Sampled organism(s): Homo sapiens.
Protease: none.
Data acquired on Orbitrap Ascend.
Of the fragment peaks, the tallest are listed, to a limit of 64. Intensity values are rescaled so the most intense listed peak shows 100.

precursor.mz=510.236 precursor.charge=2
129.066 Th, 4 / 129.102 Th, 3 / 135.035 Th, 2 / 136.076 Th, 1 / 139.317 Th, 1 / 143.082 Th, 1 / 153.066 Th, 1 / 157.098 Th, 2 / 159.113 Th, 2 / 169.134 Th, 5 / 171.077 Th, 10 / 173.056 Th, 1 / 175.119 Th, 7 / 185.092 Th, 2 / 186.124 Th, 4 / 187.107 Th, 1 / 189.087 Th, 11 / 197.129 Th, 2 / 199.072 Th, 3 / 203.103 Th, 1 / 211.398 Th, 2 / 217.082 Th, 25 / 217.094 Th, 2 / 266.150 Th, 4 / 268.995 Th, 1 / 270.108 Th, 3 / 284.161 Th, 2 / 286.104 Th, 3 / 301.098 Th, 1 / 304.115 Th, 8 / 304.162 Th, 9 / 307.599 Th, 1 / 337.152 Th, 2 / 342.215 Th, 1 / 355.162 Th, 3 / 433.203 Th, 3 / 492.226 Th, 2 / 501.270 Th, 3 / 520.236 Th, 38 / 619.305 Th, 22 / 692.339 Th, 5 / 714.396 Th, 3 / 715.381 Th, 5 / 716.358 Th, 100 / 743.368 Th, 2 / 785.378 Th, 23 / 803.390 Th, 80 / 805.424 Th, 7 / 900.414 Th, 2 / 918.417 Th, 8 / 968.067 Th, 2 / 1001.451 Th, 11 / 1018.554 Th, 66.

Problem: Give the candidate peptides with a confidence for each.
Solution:
#1 TDSPVSEER	99%

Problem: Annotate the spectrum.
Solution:
* 716.358 = y6
* 803.390 = y7
* 520.236 = y4
* 217.082 = b2
* 785.378 = y7-H2O
* 619.305 = y5
* 189.087 = a2
* 304.162 = y2
* 918.417 = y8
* 304.115 = b3
* 175.119 = y1
* 169.134 = int PV-CO
* 266.150 = int SPV-H2O
* 433.203 = y3
* 199.072 = b2-H2O
* 286.104 = b3-H2O
* 284.161 = int SPV
* 157.098 = int SP-CO
* 185.092 = int SP
* 197.129 = int PV
* 159.113 = int VS-CO
* 900.414 = y8-H2O
* 187.107 = int VS

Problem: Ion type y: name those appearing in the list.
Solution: y1, y2, y3, y4, y5, y6, y7 and y8.

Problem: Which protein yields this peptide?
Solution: Latent-transforming growth factor beta-binding protein 3 (LTBP3, Q9NS15), residues 514 to 522.